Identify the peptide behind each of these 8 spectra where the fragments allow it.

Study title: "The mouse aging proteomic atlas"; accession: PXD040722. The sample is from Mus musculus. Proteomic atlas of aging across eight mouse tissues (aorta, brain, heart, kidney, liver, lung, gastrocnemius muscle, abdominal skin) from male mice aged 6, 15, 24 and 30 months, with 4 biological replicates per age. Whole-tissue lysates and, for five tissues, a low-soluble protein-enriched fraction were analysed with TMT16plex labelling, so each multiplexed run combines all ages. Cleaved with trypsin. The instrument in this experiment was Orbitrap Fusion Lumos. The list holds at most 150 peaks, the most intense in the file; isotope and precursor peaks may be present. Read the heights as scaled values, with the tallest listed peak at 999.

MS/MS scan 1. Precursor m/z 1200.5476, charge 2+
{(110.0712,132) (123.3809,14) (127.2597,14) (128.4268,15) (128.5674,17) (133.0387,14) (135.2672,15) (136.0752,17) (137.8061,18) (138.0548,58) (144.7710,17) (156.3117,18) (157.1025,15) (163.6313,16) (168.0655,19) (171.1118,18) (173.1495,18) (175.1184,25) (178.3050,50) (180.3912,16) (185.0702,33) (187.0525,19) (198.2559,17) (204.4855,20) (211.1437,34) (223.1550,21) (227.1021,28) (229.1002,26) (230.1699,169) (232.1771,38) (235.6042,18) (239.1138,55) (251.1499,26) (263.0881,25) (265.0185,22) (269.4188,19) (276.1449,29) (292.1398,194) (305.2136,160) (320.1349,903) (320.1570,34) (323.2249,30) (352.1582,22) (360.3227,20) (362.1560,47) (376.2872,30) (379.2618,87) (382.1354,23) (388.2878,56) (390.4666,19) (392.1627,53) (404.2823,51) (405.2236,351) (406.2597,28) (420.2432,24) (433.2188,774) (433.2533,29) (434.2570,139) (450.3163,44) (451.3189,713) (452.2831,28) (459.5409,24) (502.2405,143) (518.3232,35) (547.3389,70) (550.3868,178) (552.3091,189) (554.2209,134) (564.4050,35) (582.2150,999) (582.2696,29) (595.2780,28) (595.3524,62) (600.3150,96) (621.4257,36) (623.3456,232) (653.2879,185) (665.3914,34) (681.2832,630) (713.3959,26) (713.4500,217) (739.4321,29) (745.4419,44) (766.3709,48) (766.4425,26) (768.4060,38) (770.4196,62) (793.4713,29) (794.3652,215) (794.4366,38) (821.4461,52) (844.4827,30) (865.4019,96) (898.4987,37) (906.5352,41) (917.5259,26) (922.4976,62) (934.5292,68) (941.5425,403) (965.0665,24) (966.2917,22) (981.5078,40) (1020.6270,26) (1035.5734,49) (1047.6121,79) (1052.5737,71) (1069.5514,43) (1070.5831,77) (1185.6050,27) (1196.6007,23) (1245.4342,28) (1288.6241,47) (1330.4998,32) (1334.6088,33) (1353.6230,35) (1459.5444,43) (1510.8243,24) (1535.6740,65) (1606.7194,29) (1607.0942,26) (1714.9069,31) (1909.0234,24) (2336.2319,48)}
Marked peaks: no ion series assigned
Top candidate: none found
Precursor neutral mass: 2399.081 Da

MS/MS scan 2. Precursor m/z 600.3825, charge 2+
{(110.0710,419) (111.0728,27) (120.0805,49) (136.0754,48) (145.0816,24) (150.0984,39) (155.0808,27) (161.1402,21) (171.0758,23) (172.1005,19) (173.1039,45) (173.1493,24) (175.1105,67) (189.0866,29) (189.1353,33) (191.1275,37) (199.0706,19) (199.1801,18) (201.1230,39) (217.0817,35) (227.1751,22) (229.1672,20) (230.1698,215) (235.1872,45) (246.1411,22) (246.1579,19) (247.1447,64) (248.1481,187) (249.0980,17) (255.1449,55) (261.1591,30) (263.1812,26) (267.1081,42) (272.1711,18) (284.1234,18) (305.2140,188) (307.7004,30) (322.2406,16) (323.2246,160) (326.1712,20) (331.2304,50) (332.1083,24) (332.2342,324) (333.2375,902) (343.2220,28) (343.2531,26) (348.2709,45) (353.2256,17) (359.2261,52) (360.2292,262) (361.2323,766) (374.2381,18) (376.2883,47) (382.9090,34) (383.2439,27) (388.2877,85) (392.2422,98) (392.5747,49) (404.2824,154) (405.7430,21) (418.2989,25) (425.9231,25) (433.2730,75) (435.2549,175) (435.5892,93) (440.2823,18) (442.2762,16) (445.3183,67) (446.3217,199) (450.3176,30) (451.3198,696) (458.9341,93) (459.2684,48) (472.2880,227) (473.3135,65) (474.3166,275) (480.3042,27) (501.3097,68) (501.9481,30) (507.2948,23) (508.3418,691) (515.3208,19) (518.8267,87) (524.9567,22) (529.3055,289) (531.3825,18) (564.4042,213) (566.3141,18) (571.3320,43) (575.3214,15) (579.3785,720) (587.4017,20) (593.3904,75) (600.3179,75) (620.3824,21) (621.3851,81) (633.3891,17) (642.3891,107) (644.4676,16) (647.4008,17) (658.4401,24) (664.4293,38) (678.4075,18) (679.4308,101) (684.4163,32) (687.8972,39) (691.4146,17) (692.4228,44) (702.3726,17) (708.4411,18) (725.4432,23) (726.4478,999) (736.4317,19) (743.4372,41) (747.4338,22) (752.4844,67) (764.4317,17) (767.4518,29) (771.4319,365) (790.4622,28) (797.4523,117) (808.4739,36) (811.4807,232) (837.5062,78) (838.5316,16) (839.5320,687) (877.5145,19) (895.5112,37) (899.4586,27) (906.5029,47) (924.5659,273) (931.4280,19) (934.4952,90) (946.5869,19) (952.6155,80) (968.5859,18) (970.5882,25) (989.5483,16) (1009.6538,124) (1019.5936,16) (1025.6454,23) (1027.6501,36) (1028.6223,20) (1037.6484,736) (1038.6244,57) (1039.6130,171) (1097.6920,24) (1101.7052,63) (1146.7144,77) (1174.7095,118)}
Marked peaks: no ion series assigned
Top candidate: unidentified
Precursor neutral mass: 1198.750 Da

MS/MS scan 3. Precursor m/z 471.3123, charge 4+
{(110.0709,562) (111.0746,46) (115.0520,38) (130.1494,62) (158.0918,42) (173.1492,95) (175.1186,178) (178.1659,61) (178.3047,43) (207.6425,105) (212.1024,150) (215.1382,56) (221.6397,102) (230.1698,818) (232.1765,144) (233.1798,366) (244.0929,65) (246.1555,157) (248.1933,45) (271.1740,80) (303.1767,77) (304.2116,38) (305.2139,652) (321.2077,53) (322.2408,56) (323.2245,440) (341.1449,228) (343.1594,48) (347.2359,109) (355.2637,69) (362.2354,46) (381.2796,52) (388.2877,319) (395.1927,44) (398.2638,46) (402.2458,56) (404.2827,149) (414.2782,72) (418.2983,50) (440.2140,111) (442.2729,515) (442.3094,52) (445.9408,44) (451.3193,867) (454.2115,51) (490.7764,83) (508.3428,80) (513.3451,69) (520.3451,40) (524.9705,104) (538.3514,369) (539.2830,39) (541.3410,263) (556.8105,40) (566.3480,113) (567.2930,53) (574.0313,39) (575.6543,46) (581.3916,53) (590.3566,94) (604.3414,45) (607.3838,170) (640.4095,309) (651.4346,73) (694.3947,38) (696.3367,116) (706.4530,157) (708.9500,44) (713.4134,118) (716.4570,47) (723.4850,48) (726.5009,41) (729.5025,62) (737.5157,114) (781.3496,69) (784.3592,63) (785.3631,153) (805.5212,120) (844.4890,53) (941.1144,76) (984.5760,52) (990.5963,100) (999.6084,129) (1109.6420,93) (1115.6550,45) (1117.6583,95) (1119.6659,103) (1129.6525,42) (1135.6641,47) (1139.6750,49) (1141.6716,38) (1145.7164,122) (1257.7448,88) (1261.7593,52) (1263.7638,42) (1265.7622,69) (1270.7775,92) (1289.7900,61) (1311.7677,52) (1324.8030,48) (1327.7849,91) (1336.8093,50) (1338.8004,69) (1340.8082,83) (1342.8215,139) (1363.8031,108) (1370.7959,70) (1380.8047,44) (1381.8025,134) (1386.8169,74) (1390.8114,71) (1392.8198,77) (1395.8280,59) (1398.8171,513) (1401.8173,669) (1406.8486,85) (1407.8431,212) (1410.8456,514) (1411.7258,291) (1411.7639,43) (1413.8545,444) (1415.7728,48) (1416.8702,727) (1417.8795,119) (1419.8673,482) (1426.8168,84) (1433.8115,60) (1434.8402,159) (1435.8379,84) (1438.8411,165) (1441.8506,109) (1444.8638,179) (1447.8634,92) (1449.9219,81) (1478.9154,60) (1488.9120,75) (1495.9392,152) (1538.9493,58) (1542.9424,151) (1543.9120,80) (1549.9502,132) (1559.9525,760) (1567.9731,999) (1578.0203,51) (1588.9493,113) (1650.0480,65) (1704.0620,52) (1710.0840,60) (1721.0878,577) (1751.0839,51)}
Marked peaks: no ion series assigned
Top candidate: unidentified
Precursor neutral mass: 1881.220 Da

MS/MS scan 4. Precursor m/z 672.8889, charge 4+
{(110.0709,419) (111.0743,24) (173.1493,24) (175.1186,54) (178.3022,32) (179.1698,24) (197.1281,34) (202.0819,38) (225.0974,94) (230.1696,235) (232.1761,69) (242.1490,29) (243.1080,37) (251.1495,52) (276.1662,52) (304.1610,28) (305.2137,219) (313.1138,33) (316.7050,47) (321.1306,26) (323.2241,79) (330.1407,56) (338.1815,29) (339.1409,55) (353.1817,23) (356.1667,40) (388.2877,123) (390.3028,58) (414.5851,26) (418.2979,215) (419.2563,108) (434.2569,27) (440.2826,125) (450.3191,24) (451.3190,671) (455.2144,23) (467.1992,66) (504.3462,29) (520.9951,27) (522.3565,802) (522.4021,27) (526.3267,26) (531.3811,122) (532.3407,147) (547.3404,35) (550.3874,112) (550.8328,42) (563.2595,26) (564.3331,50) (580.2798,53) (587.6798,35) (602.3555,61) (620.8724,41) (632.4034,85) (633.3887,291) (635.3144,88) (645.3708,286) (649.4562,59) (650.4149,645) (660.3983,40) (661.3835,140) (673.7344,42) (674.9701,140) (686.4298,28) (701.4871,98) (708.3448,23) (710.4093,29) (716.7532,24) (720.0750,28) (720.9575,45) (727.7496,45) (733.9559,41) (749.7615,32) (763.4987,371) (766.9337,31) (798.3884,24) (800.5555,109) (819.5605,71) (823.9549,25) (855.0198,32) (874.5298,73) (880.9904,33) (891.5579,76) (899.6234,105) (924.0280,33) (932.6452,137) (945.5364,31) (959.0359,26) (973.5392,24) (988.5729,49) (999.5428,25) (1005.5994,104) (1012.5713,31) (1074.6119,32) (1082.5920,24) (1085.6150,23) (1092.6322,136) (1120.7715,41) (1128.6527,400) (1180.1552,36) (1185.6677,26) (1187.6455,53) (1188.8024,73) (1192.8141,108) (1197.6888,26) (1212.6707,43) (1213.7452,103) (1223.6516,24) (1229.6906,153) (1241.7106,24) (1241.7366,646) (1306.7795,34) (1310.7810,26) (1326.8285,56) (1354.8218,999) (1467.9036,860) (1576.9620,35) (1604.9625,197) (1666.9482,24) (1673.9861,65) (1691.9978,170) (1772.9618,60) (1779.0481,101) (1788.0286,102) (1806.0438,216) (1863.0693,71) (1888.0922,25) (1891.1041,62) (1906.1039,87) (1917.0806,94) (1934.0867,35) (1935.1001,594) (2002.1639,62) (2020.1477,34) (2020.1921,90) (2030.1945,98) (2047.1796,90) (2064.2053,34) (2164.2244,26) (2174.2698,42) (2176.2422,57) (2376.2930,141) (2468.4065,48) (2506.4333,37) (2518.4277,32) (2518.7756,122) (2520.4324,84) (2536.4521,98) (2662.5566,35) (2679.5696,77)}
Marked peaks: no ion series assigned
Top candidate: none found
Precursor neutral mass: 2687.526 Da

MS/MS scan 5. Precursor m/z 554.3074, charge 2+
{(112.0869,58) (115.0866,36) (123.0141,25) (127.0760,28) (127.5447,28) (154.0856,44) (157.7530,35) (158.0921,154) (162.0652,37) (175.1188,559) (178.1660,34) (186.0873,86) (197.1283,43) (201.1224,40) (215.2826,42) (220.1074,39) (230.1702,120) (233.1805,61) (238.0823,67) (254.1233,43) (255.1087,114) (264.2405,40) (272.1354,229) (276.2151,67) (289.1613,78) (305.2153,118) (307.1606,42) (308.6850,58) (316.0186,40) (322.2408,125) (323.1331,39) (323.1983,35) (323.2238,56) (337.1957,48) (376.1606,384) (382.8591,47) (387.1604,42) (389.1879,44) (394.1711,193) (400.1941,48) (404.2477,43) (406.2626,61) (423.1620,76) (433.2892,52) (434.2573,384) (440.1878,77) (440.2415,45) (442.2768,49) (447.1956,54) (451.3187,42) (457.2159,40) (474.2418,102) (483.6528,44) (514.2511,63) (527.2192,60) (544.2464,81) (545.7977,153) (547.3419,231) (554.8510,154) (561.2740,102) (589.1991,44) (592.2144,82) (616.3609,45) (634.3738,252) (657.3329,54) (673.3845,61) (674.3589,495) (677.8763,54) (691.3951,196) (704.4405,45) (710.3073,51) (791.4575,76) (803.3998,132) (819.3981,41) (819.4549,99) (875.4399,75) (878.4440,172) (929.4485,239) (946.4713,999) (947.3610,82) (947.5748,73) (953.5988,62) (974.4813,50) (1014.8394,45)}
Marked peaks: 112.0869: R-17 immonium, 158.0921: y1-17, 175.1188: y1, 272.1354: y2-17, 289.1613: y2, 305.2153: cleaved tag, 387.1604: SGQN internal, 400.1941: y3-17, 406.2626: a1, 434.2573: b1, 457.2159: y4-17, 474.2418: y4, 544.2464: y5-17, 545.7977: prec-17^2, 547.3419: b2, 561.2740: y5, 616.3609: b3-18, 634.3738: b3, 657.3329: y6-17, 673.3845: b4-18, 674.3589: y6, 691.3951: b4, 791.4575: a5, 819.4549: b5
Top candidate: [+304.2071]-ELSGQNR
Conf.: highly likely, 95%
Precursor mass error: -0.2 ppm; Matched intensity: 42%; Protein match: Ladinin-1 (Lad1, P57016); Protein positions: 459-465; Precursor neutral mass: 1106.600 Da

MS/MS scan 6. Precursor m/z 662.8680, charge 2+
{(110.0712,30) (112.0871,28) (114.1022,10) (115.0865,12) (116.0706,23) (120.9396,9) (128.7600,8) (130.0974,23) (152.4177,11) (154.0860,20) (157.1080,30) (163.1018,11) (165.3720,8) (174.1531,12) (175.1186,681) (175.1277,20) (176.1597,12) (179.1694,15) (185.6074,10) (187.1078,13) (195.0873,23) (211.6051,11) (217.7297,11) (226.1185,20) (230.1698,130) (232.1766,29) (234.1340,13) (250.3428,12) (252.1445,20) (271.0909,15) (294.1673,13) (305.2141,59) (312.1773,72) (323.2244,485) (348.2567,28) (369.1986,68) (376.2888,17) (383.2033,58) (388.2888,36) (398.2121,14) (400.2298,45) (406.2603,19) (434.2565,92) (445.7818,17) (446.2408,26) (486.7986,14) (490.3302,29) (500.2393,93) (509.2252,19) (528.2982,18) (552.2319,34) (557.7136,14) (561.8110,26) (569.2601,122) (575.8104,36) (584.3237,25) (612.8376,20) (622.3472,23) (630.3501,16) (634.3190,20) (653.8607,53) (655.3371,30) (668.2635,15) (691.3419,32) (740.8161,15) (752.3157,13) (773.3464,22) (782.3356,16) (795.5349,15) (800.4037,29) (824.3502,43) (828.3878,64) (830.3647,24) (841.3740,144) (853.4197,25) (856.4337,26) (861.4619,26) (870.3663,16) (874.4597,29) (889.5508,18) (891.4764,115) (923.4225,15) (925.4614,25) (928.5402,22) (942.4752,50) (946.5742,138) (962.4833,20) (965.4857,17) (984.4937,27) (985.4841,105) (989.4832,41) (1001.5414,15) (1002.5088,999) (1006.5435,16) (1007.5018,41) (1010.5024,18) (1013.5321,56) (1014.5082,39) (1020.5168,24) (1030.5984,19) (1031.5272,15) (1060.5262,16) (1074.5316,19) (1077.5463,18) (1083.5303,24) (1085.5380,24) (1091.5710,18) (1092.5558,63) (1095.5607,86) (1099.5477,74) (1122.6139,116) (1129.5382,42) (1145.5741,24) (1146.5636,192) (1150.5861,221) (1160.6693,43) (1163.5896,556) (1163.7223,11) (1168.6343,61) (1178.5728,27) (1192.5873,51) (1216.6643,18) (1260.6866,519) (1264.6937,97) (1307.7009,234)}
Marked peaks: no ion series assigned
Top candidate: unidentified
Precursor neutral mass: 1323.721 Da

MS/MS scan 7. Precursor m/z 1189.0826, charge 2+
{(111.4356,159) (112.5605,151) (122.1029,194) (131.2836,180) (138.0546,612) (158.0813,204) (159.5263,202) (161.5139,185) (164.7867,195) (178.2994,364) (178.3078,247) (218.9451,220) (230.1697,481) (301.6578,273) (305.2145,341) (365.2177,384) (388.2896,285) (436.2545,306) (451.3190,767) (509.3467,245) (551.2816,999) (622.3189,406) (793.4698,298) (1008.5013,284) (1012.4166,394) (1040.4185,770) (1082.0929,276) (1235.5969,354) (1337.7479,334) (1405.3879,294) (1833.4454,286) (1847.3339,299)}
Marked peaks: 305.2145: cleaved tag, 365.2177: PPAV internal, 436.2545: b1, 451.3190: y1, 551.2816: b2, 622.3189: b3, 1012.4166: a7, 1040.4185: b7, 1337.7479: y9
Top candidate: [+304.2071]-MDAPDGC[+45.9877]PPAVYEVMK[+304.2071]
Conf.: more likely than not, 80%
Precursor neutral mass: 2376.151 Da

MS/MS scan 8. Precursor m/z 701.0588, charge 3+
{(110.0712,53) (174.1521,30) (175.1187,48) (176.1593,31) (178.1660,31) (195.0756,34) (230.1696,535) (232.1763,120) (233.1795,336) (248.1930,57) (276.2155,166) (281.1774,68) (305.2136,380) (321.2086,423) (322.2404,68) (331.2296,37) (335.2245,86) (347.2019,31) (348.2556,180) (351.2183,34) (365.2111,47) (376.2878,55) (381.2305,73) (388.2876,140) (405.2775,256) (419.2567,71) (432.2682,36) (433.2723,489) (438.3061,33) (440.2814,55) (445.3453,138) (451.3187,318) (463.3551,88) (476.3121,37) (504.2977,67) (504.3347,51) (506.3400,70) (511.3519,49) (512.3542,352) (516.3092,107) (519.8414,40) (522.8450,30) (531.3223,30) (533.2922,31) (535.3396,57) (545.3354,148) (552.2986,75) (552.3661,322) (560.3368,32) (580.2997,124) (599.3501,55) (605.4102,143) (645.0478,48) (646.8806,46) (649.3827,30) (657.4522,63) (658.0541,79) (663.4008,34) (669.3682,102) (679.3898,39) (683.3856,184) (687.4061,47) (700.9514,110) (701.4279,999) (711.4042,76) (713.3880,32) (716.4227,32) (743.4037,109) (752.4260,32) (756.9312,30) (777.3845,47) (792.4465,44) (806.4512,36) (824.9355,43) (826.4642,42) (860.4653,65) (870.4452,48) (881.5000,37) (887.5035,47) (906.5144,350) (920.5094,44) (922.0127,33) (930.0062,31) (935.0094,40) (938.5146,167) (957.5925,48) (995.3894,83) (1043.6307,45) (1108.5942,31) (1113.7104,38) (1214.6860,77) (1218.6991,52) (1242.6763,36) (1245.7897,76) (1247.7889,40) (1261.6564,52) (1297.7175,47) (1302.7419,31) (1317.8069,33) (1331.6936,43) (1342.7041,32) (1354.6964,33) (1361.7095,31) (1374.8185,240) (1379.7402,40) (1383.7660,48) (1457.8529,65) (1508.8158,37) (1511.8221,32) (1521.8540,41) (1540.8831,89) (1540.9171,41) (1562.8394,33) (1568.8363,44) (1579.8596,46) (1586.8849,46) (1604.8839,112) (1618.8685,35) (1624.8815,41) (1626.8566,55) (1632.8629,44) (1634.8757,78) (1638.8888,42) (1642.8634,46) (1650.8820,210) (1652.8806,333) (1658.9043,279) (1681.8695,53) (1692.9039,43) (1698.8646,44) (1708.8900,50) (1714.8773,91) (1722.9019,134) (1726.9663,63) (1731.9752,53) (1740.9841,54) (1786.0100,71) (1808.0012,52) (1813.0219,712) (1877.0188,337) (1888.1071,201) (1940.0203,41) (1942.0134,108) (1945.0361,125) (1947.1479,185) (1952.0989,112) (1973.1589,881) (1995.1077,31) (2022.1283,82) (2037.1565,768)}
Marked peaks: 305.2136: cleaved tag, 405.2775: a1, 433.2723: b1, 451.3187: y1, 516.3092: b2-64, 535.3396: y2-17, 552.3661: y2, 663.4008: y3-18, 752.4260: y8-18^2, 777.3845: b5-64, 1113.7104: y4, 1317.8069: y6, 1374.8185: y7, 1457.8529: y8-64, 1521.8540: y8, 1604.8839: y9-64, 1650.8820: y9-18
Top candidate: [+304.2071]-QM[+15.9949]M[+15.9949]GGFK[+304.2071]ETK[+304.2071]
Conf.: more likely than not, 65%
Precursor neutral mass: 2100.155 Da